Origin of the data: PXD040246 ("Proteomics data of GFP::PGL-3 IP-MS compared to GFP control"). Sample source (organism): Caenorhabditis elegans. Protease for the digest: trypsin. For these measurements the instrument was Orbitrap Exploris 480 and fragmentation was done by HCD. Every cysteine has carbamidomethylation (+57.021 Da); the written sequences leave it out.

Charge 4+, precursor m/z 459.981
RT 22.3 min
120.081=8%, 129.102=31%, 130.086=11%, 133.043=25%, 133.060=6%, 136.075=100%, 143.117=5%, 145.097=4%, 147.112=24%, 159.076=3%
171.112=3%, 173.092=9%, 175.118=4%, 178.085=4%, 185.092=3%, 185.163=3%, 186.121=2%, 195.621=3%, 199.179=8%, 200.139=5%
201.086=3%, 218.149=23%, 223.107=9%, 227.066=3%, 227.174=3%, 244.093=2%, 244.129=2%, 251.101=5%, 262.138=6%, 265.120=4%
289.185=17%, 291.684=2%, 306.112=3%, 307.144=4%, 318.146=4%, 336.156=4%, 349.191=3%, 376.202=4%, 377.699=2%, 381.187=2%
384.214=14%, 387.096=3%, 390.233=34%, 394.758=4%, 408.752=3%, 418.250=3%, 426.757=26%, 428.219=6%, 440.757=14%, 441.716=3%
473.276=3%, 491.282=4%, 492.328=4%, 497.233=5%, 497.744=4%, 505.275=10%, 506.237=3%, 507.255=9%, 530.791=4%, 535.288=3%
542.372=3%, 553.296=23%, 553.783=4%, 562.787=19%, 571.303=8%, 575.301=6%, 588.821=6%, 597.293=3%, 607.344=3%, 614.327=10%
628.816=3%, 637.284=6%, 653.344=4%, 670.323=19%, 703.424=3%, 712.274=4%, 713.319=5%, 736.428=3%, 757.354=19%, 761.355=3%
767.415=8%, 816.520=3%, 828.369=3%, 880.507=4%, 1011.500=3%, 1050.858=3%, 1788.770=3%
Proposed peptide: KLLHM[Oxidation]AGIEDCYTAAK, almost certain
PTMs: oxidation on M5; Chemical formula: C79H129N21O25S2; Monoisotopic mass: 1835.8910 Da; Explained intensity: 61%; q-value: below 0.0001; Protein match: Small ribosomal subunit protein uS5 (rps-2, P51403); Species: Caenorhabditis elegans; Residues whose order the peaks leave open: K1-H4, M5-G7
Explained peaks:
147.112,y1
218.149,y2
289.185,y3
145.097,y3^2
390.233,y4
195.621,y4^2
553.296,y5
713.319,y6
828.369,y7
492.328,b4
767.415,b7
384.214,b7^2
880.507,b8
440.757,b8^2
505.275,b9^2
562.787,b10^2
129.102,y1-18
130.086,y1-17
200.139,y2-18
535.288,y5-18
703.424,b7-64
553.783,b10-18^2
143.117,internal GI-28
171.112,internal GI
173.092,internal TA
199.179,internal LL-28
227.174,internal LL
244.129,internal TAA
265.120,internal YT
318.146,internal YTA-18
336.156,internal YTA
133.043,imm(C(cam))
136.075,imm(Y)